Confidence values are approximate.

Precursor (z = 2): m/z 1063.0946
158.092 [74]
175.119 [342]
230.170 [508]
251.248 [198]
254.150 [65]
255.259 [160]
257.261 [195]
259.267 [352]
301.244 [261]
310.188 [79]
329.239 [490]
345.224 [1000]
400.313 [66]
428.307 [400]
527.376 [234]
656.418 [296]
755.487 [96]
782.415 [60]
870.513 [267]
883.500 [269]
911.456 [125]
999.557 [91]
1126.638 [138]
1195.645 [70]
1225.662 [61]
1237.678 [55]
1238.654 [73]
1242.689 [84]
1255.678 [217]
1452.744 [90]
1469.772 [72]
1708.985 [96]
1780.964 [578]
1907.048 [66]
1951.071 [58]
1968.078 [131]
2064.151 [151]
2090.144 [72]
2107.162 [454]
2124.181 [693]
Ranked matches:
1. (tmt)-VVVEVDESRPGVVADGLR (confidence 0.99)
Modified residues: a TMT 6/10/11-plex tag on the N-terminus
Elemental formula: C89[13C]4H158N25[15N]O30
Monoisotopic mass: 2124.1742 Da
Error: +0.2 ppm
Share of listed intensity explained: 66%
Cleavages seen: 10 of 17
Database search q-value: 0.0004
From protein: Late embryogenesis abundant protein ECP63-like domain-containing protein (KIW84_031478, A0A9D4XRX4)
Protein positions: 374-391
Protein's organism: Pisum sativum
Stretches of unproven order: S8-R9, P10-D15, G16-L17
Identified fragments:
158.092  y1-NH3
175.119  y1
230.170  whole tag
254.150  internal PGV
301.244  a1
329.239  b1
345.224  y3
400.313  a2
428.307  b2
527.376  b3
656.418  b4
755.487  b5
870.513  b6
883.500  y9
999.557  b7
1126.638  y11
1225.662  b9-NH3
1238.654  y12-NH3
1242.689  b9
1255.678  y12
1452.744  y14-NH3
1469.772  y14
1780.964  b15
1951.071  b17

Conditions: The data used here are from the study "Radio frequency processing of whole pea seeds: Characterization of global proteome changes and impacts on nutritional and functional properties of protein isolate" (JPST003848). The sample material stems from Lathyrus oleraceus subsp. oleraceus. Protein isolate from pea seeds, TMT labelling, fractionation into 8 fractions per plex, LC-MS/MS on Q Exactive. Conditions of this sample: material: seed protein isolate. Enzyme: trypsin. Source instrument: Q Exactive.